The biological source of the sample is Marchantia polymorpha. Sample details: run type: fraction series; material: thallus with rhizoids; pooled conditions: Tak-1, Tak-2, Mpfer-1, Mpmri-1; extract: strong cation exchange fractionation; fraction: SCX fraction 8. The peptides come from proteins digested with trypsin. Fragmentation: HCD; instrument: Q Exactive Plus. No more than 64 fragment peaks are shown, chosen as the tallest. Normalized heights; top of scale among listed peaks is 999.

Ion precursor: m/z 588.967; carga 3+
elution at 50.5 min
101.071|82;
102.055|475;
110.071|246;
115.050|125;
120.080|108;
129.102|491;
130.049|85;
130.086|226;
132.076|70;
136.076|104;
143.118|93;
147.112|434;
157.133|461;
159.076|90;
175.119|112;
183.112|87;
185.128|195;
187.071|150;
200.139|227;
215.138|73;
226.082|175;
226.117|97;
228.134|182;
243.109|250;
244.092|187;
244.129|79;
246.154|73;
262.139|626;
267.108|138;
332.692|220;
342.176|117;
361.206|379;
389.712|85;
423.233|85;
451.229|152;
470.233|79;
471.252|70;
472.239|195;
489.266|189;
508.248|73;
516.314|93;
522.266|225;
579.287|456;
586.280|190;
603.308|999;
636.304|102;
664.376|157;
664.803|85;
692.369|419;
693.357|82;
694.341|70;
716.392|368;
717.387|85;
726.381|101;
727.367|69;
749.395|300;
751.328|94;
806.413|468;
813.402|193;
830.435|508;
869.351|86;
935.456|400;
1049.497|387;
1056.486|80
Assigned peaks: 147.112 y1 +K, 262.139 y2 +D, 361.206 y3 +V, 489.266 y4 +Q, 603.308 y5 +N, 716.392 y6 +L, 830.435 y7 +N, 185.128 b2 +AL, 451.229 b4 +EH, 226.117 b4(2+), 522.266 b5 +A, 579.287 b6 +G, 692.369 b7 +L, 749.395 b8 +G, 806.413 b9 +G, 935.456 b10 +E, 1049.497 b11 +N, 129.102 y1-H2O, 130.086 y1-NH3, 244.129 y2-H2O, 471.252 y4-H2O, 472.239 y4-NH3, 586.280 y5-NH3, 813.402 y7-NH3, 1056.486 y10-NH3, 157.133 a2, 423.233 a4, 664.376 a7, 115.050 int. GG, 159.076 int. GE-CO, 187.071 int. GE, 200.139 int. NL-CO, 226.082 int. EN-H2O, 228.134 int. NL, 243.109 int. NQ, 244.092 int. EN, 267.108 int. EH, 342.176 int. NLN, 470.233 int. NLNQ, 101.071 Imm-Q, 102.055 Imm-E, 110.071 Imm-H
ID: ALEHAGLGGENLNQVDK
Confidence: confident, 99%
Modified residues: none | Calculated monoisotopic mass: 1763.8802 Da | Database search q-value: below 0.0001 | Neutral mass: 1763.879 Da | Stretches of unproven order: A1-L2, E3-H4